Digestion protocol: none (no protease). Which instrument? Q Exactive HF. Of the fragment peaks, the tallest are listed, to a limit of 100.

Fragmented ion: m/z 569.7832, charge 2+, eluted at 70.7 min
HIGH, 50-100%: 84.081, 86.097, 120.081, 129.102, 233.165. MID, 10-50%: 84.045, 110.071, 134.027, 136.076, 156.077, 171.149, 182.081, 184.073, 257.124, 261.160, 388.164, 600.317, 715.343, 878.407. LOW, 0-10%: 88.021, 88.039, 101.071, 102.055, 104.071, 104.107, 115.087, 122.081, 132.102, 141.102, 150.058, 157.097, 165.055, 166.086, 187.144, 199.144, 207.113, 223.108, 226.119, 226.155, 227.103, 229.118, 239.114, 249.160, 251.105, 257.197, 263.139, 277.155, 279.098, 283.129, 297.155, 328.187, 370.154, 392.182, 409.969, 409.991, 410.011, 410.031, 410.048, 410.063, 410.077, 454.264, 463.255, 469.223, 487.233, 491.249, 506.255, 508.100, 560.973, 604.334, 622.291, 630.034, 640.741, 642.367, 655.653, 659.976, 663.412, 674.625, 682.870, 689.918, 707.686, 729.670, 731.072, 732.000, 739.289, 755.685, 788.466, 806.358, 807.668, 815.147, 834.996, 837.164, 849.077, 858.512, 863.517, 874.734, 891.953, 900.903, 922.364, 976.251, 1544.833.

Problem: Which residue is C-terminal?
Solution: Histidine, i.e. H.

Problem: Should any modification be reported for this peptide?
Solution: No, none to report.

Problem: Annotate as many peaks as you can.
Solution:
| m/z | ion |
|---|---|
| 156.077 | y1 +H |
| 257.124 | y2 +T |
| 388.164 | y3 +M |
| 487.233 | y4 +V |
| 600.317 | y5 +L |
| 715.343 | y6 +D |
| 878.407 | y7 +Y |
| 261.160 | b2 +FL |
| 239.114 | y2-H2O |
| 370.154 | y3-H2O |
| 469.223 | y4-H2O |
| 233.165 | a2 |
| 229.118 | int(DL) |
| 249.160 | int(LY-CO) |
| 277.155 | int(LY) |
| 279.098 | int(YD) |
| 328.187 | int(DLV) |
| 392.182 | int(LYD) |
| 491.249 | int(YDLV) |
| 86.097 | Imm-L/I |
| 88.039 | Imm-D |
| 110.071 | Imm-H |
| 120.081 | Imm-F |
| 136.076 | Imm-Y |

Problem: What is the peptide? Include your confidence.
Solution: FLYDLVMTH
Certainty: 99%

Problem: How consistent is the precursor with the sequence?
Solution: Calculated m/z: 569.7837; error: -0.9 ppm.

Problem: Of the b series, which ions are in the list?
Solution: b2.